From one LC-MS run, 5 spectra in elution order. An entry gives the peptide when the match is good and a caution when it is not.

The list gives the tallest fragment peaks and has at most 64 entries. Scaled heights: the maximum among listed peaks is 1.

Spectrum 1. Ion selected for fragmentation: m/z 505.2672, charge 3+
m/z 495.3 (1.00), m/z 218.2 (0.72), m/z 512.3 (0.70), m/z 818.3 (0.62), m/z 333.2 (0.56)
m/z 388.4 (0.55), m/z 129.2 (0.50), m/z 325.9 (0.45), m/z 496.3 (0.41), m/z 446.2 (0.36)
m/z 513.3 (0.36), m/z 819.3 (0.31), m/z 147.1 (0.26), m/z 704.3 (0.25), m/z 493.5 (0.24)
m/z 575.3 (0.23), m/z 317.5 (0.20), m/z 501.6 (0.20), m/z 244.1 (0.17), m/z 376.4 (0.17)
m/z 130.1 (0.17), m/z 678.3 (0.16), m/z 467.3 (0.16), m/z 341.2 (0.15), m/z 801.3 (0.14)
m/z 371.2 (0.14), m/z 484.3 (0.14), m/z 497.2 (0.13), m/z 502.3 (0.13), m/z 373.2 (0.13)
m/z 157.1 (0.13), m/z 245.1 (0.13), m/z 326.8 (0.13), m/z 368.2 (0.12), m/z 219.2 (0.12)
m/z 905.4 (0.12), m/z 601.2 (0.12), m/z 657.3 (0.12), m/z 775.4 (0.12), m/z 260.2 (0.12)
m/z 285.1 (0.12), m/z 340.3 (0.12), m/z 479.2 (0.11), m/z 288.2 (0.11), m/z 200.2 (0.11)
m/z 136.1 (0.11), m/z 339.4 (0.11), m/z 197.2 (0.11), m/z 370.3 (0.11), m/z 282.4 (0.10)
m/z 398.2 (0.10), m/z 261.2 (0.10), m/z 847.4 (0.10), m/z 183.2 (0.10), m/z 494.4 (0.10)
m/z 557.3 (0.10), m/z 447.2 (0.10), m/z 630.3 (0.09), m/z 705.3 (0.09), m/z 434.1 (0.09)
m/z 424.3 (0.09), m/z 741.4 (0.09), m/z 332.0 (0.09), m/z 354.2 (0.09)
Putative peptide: KVLGNPSNEELN(deam)AK
Reliability: 99%
PTMs: deamidation on N12 | Precursor mass error: +0.9 ppm | Measured neutral mass: 1512.780 Da
Explained peaks:
m/z 495.3 (1.00) b5-NH3, m/z 218.2 (0.72) y2, m/z 512.3 (0.70) b5, m/z 818.3 (0.62) y7, m/z 333.2 (0.56) y3
m/z 388.4 (0.55) unassigned, m/z 129.2 (0.50) y1-H2O, m/z 325.9 (0.45) unassigned, m/z 496.3 (0.41) b5-NH3 13C, m/z 446.2 (0.36) y4
m/z 513.3 (0.36) unassigned, m/z 819.3 (0.31) y7 13C, m/z 147.1 (0.26) y1, m/z 704.3 (0.25) y6, m/z 493.5 (0.24) unassigned
m/z 575.3 (0.23) y5, m/z 317.5 (0.20) unassigned, m/z 501.6 (0.20) unassigned, m/z 244.1 (0.17) unassigned, m/z 376.4 (0.17) unassigned
m/z 130.1 (0.17) unassigned, m/z 678.3 (0.16) unassigned, m/z 467.3 (0.16) unassigned, m/z 341.2 (0.15) b3, m/z 801.3 (0.14) unassigned
m/z 371.2 (0.14) unassigned, m/z 484.3 (0.14) a5, m/z 497.2 (0.13) unassigned, m/z 502.3 (0.13) unassigned, m/z 373.2 (0.13) unassigned
m/z 157.1 (0.13) unassigned, m/z 245.1 (0.13) unassigned, m/z 326.8 (0.13) unassigned, m/z 368.2 (0.12) unassigned, m/z 219.2 (0.12) unassigned
m/z 905.4 (0.12) y8, m/z 601.2 (0.12) unassigned, m/z 657.3 (0.12) unassigned, m/z 775.4 (0.12) unassigned, m/z 260.2 (0.12) unassigned
m/z 285.1 (0.12) unassigned, m/z 340.3 (0.12) unassigned, m/z 479.2 (0.11) unassigned, m/z 288.2 (0.11) y5(2+), m/z 200.2 (0.11) a2 or y2-H2O
m/z 136.1 (0.11) unassigned, m/z 339.4 (0.11) unassigned, m/z 197.2 (0.11) unassigned, m/z 370.3 (0.11) unassigned, m/z 282.4 (0.10) unassigned
m/z 398.2 (0.10) b4, m/z 261.2 (0.10) unassigned, m/z 847.4 (0.10) unassigned, m/z 183.2 (0.10) unassigned, m/z 494.4 (0.10) unassigned
m/z 557.3 (0.10) y5-H2O, m/z 447.2 (0.10) y4 13C, m/z 630.3 (0.09) unassigned, m/z 705.3 (0.09) y6 13C, m/z 434.1 (0.09) unassigned
m/z 424.3 (0.09) unassigned, m/z 741.4 (0.09) unassigned, m/z 332.0 (0.09) unassigned, m/z 354.2 (0.09) unassigned

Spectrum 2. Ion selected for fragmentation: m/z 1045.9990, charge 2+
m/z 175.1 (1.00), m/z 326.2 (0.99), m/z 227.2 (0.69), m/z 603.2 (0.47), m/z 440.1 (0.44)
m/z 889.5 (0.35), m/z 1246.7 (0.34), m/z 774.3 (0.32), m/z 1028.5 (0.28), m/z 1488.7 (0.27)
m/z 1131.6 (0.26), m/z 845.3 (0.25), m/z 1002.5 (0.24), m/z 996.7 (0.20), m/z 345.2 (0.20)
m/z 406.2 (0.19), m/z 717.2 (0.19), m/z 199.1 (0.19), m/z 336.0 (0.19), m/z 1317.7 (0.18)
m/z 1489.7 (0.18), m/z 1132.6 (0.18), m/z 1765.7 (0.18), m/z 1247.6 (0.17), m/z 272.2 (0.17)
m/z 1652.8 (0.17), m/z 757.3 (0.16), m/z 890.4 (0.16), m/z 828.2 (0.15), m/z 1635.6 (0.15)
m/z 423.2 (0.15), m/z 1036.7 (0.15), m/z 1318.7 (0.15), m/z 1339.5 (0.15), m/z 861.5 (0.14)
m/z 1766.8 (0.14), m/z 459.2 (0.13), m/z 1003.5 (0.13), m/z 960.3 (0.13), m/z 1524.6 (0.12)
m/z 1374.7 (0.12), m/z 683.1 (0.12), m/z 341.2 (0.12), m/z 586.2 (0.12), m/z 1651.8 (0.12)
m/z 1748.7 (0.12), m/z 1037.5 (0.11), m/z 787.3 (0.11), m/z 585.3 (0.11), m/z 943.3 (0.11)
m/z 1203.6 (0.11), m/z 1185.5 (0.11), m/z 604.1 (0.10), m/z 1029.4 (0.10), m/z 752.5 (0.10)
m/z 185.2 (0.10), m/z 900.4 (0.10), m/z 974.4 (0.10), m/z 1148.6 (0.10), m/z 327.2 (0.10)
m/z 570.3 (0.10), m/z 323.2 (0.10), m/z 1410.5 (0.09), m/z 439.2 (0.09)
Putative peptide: ILVIQNAHLEDAGNYNC(triox)R
Reliability: 75%
Alternatives: another sequence or form (prob. 25%)
Measured neutral mass: 2089.983 Da
Explained peaks:
m/z 175.1 (1.00) y1, m/z 326.2 (0.99) b3, m/z 227.2 (0.69) b2, m/z 603.2 (0.47) y4, m/z 440.1 (0.44) y3
m/z 889.5 (0.35) b8, m/z 1246.7 (0.34) b11, m/z 774.3 (0.32) y6, m/z 1028.5 (0.28) unassigned, m/z 1488.7 (0.27) b14
m/z 1131.6 (0.26) b10, m/z 845.3 (0.25) y7, m/z 1002.5 (0.24) b9, m/z 996.7 (0.20) unassigned, m/z 345.2 (0.20) unassigned
m/z 406.2 (0.19) unassigned, m/z 717.2 (0.19) y5, m/z 199.1 (0.19) a2, m/z 336.0 (0.19) unassigned, m/z 1317.7 (0.18) b12
m/z 1489.7 (0.18) b14 13C, m/z 1132.6 (0.18) b10 13C, m/z 1765.7 (0.18) y15, m/z 1247.6 (0.17) b11 13C, m/z 272.2 (0.17) unassigned
m/z 1652.8 (0.17) unassigned, m/z 757.3 (0.16) y6-NH3, m/z 890.4 (0.16) b8 13C, m/z 828.2 (0.15) y7-NH3, m/z 1635.6 (0.15) y14-NH3
m/z 423.2 (0.15) y3-NH3, m/z 1036.7 (0.15) unassigned, m/z 1318.7 (0.15) b12 13C, m/z 1339.5 (0.15) y11, m/z 861.5 (0.14) a8
m/z 1766.8 (0.14) y15 13C, m/z 459.2 (0.13) unassigned, m/z 1003.5 (0.13) b9 13C, m/z 960.3 (0.13) y8, m/z 1524.6 (0.12) y13
m/z 1374.7 (0.12) b13, m/z 683.1 (0.12) unassigned, m/z 341.2 (0.12) unassigned, m/z 586.2 (0.12) y4-NH3, m/z 1651.8 (0.12) b15
m/z 1748.7 (0.12) y15-NH3 or b16-NH3, m/z 1037.5 (0.11) unassigned, m/z 787.3 (0.11) unassigned, m/z 585.3 (0.11) unassigned, m/z 943.3 (0.11) y8-NH3
m/z 1203.6 (0.11) unassigned, m/z 1185.5 (0.11) y10-NH3, m/z 604.1 (0.10) y4 13C, m/z 1029.4 (0.10) unassigned, m/z 752.5 (0.10) b7
m/z 185.2 (0.10) unassigned, m/z 900.4 (0.10) unassigned, m/z 974.4 (0.10) unassigned, m/z 1148.6 (0.10) unassigned, m/z 327.2 (0.10) unassigned
m/z 570.3 (0.10) unassigned, m/z 323.2 (0.10) unassigned, m/z 1410.5 (0.09) y12, m/z 439.2 (0.09) b4

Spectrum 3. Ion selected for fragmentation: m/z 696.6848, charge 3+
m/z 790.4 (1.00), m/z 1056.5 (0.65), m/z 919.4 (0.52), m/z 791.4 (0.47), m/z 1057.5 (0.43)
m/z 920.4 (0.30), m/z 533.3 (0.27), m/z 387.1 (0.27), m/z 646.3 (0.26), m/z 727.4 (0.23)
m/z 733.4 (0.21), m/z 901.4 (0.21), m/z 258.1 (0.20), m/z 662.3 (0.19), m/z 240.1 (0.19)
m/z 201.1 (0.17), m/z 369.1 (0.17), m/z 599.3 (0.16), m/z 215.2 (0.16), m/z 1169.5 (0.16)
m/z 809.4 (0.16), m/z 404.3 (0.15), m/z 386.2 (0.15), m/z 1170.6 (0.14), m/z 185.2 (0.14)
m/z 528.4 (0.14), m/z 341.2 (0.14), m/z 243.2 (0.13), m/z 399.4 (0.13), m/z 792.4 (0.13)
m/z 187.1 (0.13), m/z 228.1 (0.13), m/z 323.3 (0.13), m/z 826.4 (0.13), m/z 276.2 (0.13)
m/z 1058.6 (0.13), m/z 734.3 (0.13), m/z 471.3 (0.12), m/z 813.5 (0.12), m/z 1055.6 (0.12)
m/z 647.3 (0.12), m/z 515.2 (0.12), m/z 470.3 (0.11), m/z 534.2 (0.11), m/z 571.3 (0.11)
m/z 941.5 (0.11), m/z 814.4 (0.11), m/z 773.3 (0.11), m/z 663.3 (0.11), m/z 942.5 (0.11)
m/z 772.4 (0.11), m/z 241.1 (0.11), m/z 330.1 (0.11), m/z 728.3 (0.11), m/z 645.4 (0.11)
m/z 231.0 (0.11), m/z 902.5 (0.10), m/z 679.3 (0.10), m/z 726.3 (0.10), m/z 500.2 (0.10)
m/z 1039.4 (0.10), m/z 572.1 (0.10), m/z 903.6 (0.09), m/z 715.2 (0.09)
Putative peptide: VKLEQ(deam)QVDDLEGSLEQEK
Reliability: 85%
Alternatives: VKLEQQ(deam)VDDLEGSLEQEK (prob. 10%)
The site of the modification is ambiguous.
PTMs: deamidation on Q5 | Precursor mass error: +2.7 ppm | Measured neutral mass: 2087.033 Da
Explained peaks (best match):
m/z 790.4 (1.00) y7, m/z 1056.5 (0.65) b9, m/z 919.4 (0.52) y8, m/z 791.4 (0.47) y7 13C, m/z 1057.5 (0.43) b9 13C
m/z 920.4 (0.30) y8 13C, m/z 533.3 (0.27) y4, m/z 387.1 (0.27) y3-NH3, m/z 646.3 (0.26) y5, m/z 727.4 (0.23) b6
m/z 733.4 (0.21) y6, m/z 901.4 (0.21) y8-H2O, m/z 258.1 (0.20) unassigned, m/z 662.3 (0.19) unassigned, m/z 240.1 (0.19) unassigned
m/z 201.1 (0.17) unassigned, m/z 369.1 (0.17) unassigned, m/z 599.3 (0.16) b5, m/z 215.2 (0.16) unassigned, m/z 1169.5 (0.16) b10
m/z 809.4 (0.16) b7-NH3, m/z 404.3 (0.15) y3, m/z 386.2 (0.15) y3-H2O, m/z 1170.6 (0.14) b10 13C, m/z 185.2 (0.14) unassigned
m/z 528.4 (0.14) unassigned, m/z 341.2 (0.14) b3, m/z 243.2 (0.13) unassigned, m/z 399.4 (0.13) unassigned, m/z 792.4 (0.13) unassigned
m/z 187.1 (0.13) unassigned, m/z 228.1 (0.13) b2, m/z 323.3 (0.13) b3-H2O, m/z 826.4 (0.13) unassigned, m/z 276.2 (0.13) y2
m/z 1058.6 (0.13) unassigned, m/z 734.3 (0.13) y6 13C, m/z 471.3 (0.12) b8(2+), m/z 813.5 (0.12) unassigned, m/z 1055.6 (0.12) unassigned
m/z 647.3 (0.12) y5 13C, m/z 515.2 (0.12) y4-H2O, m/z 470.3 (0.11) b4, m/z 534.2 (0.11) y4 13C, m/z 571.3 (0.11) unassigned
m/z 941.5 (0.11) b8, m/z 814.4 (0.11) unassigned, m/z 773.3 (0.11) y7-NH3, m/z 663.3 (0.11) unassigned, m/z 942.5 (0.11) unassigned
m/z 772.4 (0.11) y7-H2O, m/z 241.1 (0.11) unassigned, m/z 330.1 (0.11) unassigned, m/z 728.3 (0.11) b6 13C, m/z 645.4 (0.11) unassigned
m/z 231.0 (0.11) unassigned, m/z 902.5 (0.10) unassigned, m/z 679.3 (0.10) unassigned, m/z 726.3 (0.10) unassigned, m/z 500.2 (0.10) unassigned
m/z 1039.4 (0.10) unassigned, m/z 572.1 (0.10) unassigned, m/z 903.6 (0.09) unassigned, m/z 715.2 (0.09) unassigned

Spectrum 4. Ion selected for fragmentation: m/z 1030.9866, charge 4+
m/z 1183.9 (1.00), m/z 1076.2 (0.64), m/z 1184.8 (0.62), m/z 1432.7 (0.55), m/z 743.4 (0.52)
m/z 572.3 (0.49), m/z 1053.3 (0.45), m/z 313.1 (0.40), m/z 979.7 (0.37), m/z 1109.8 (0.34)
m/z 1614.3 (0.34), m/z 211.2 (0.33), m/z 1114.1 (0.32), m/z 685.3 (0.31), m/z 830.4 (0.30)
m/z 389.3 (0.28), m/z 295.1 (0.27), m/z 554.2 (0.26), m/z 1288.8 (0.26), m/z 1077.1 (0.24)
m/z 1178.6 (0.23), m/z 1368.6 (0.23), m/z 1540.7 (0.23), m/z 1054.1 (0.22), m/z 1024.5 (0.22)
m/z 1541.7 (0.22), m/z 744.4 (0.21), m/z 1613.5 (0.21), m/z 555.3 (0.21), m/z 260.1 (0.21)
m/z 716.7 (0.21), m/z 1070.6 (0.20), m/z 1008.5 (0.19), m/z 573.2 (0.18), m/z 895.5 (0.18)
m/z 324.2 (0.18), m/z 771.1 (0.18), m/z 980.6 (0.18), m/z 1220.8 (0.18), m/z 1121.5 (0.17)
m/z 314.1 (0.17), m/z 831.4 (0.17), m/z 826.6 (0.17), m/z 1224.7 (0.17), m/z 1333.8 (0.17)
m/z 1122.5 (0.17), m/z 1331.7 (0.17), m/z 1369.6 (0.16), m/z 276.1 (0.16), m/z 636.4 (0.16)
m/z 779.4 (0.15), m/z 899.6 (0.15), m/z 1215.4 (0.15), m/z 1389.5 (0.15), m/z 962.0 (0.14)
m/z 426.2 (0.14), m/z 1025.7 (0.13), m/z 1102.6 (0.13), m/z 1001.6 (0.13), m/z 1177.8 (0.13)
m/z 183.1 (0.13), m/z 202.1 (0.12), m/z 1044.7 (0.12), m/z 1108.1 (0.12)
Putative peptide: SGDPSQPLLPQHSSLETQLFC(cam)EQGDGGTEGHSPSGILEK with an M+1 precursor
Reliability: 70%
Alternatives: SGDPSQPLLPQHSSLETQLFC(cam)EQ(deam)GDGGTEGHSPSGILEK (prob. 10%); another sequence or form (prob. 20%)
Measured neutral mass: 4119.917 Da (M+1 peak)
Explained peaks (best match):
m/z 1183.9 (1.00) y33(3+), m/z 1076.2 (0.64) y30(3+), m/z 1184.8 (0.62) unassigned, m/z 1432.7 (0.55) unassigned, m/z 743.4 (0.52) y7
m/z 572.3 (0.49) b6, m/z 1053.3 (0.45) y20(2+), m/z 313.1 (0.40) unassigned, m/z 979.7 (0.37) y19(2+), m/z 1109.8 (0.34) y21(2+)
m/z 1614.3 (0.34) unassigned, m/z 211.2 (0.33) unassigned, m/z 1114.1 (0.32) unassigned, m/z 685.3 (0.31) unassigned, m/z 830.4 (0.30) y8
m/z 389.3 (0.28) y3, m/z 295.1 (0.27) unassigned, m/z 554.2 (0.26) b6-H2O, m/z 1288.8 (0.26) y24(2+), m/z 1077.1 (0.24) unassigned
m/z 1178.6 (0.23) unassigned, m/z 1368.6 (0.23) y14, m/z 1540.7 (0.23) y16, m/z 1054.1 (0.22) unassigned, m/z 1024.5 (0.22) y10
m/z 1541.7 (0.22) y16 13C, m/z 744.4 (0.21) y7 13C, m/z 1613.5 (0.21) y30(2+), m/z 555.3 (0.21) unassigned, m/z 260.1 (0.21) b3
m/z 716.7 (0.21) unassigned, m/z 1070.6 (0.20) unassigned, m/z 1008.5 (0.19) b19(2+), m/z 573.2 (0.18) b6 13C, m/z 895.5 (0.18) b9
m/z 324.2 (0.18) unassigned, m/z 771.1 (0.18) y16(2+), m/z 980.6 (0.18) unassigned, m/z 1220.8 (0.18) unassigned, m/z 1121.5 (0.17) unassigned
m/z 314.1 (0.17) unassigned, m/z 831.4 (0.17) y8 13C, m/z 826.6 (0.17) unassigned, m/z 1224.7 (0.17) unassigned, m/z 1333.8 (0.17) unassigned
m/z 1122.5 (0.17) unassigned, m/z 1331.7 (0.17) unassigned, m/z 1369.6 (0.16) y14 13C, m/z 276.1 (0.16) y2, m/z 636.4 (0.16) unassigned
m/z 779.4 (0.15) unassigned, m/z 899.6 (0.15) y18(2+), m/z 1215.4 (0.15) unassigned, m/z 1389.5 (0.15) unassigned, m/z 962.0 (0.14) unassigned
m/z 426.2 (0.14) b5-H2O, m/z 1025.7 (0.13) y10 13C, m/z 1102.6 (0.13) b11-H2O, m/z 1001.6 (0.13) unassigned, m/z 1177.8 (0.13) unassigned
m/z 183.1 (0.13) unassigned, m/z 202.1 (0.12) unassigned, m/z 1044.7 (0.12) unassigned, m/z 1108.1 (0.12) unassigned

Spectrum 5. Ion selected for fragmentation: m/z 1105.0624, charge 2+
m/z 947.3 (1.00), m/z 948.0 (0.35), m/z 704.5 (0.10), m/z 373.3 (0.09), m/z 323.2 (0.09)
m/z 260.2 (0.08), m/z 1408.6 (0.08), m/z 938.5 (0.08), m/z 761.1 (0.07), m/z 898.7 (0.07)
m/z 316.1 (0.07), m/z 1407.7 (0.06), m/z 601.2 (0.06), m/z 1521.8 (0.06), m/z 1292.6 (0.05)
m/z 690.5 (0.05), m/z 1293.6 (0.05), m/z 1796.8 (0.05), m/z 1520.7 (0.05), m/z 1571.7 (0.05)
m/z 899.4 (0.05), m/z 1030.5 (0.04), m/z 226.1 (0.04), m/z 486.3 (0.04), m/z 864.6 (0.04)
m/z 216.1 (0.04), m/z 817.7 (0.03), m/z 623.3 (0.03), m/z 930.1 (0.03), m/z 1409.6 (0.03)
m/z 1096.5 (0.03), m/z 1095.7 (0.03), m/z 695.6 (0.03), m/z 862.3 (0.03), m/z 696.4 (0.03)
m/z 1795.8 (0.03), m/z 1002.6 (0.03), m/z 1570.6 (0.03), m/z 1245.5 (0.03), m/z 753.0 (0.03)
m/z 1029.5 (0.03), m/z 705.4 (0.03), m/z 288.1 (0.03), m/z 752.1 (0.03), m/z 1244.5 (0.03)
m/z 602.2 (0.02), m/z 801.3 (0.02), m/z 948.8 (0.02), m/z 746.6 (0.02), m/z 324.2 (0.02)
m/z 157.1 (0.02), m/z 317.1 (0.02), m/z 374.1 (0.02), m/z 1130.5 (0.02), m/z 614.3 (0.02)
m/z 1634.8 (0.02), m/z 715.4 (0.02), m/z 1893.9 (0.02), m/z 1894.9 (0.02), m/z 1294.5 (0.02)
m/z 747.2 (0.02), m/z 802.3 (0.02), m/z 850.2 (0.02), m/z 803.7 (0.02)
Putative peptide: WEPPKYDGGSQVTN(deam)YILLK
Reliability: 50%
Alternatives: WEPPKYDGGSQ(deam)VTNYILLK (prob. 30%); another sequence or form (prob. 20%)
The site of the modification is ambiguous.
Measured neutral mass: 2208.110 Da
Explained peaks (best match):
m/z 947.3 (1.00) y17(2+), m/z 948.0 (0.35) unassigned, m/z 704.5 (0.10) y13(2+), m/z 373.3 (0.09) y3, m/z 323.2 (0.09) unassigned
m/z 260.2 (0.08) y2, m/z 1408.6 (0.08) y13, m/z 938.5 (0.08) unassigned, m/z 761.1 (0.07) unassigned, m/z 898.7 (0.07) unassigned
m/z 316.1 (0.07) b2, m/z 1407.7 (0.06) unassigned, m/z 601.2 (0.06) unassigned, m/z 1521.8 (0.06) unassigned, m/z 1292.6 (0.05) unassigned
m/z 690.5 (0.05) unassigned, m/z 1293.6 (0.05) unassigned, m/z 1796.8 (0.05) y16, m/z 1520.7 (0.05) unassigned, m/z 1571.7 (0.05) y14
m/z 899.4 (0.05) b7-NH3, m/z 1030.5 (0.04) b9, m/z 226.1 (0.04) unassigned, m/z 486.3 (0.04) y4, m/z 864.6 (0.04) unassigned
m/z 216.1 (0.04) unassigned, m/z 817.7 (0.03) unassigned, m/z 623.3 (0.03) unassigned, m/z 930.1 (0.03) unassigned, m/z 1409.6 (0.03) y13 13C
m/z 1096.5 (0.03) unassigned, m/z 1095.7 (0.03) unassigned, m/z 695.6 (0.03) unassigned, m/z 862.3 (0.03) unassigned, m/z 696.4 (0.03) unassigned
m/z 1795.8 (0.03) unassigned, m/z 1002.6 (0.03) unassigned, m/z 1570.6 (0.03) unassigned, m/z 1245.5 (0.03) b11, m/z 753.0 (0.03) unassigned
m/z 1029.5 (0.03) unassigned, m/z 705.4 (0.03) unassigned, m/z 288.1 (0.03) a2, m/z 752.1 (0.03) unassigned, m/z 1244.5 (0.03) unassigned
m/z 602.2 (0.02) unassigned, m/z 801.3 (0.02) b6, m/z 948.8 (0.02) unassigned, m/z 746.6 (0.02) unassigned, m/z 324.2 (0.02) unassigned
m/z 157.1 (0.02) unassigned, m/z 317.1 (0.02) unassigned, m/z 374.1 (0.02) y3 13C, m/z 1130.5 (0.02) unassigned, m/z 614.3 (0.02) unassigned
m/z 1634.8 (0.02) unassigned, m/z 715.4 (0.02) unassigned, m/z 1893.9 (0.02) y17, m/z 1894.9 (0.02) y17 13C, m/z 1294.5 (0.02) unassigned
m/z 747.2 (0.02) unassigned, m/z 802.3 (0.02) unassigned, m/z 850.2 (0.02) unassigned, m/z 803.7 (0.02) unassigned

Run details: Source species: Homo sapiens. Proteins were subjected to digestion with trypsin. MS instrument: Orbitrap Fusion Lumos | fragmentation: HCD. The fragment scans are low resolution (about ±0.5 m/z).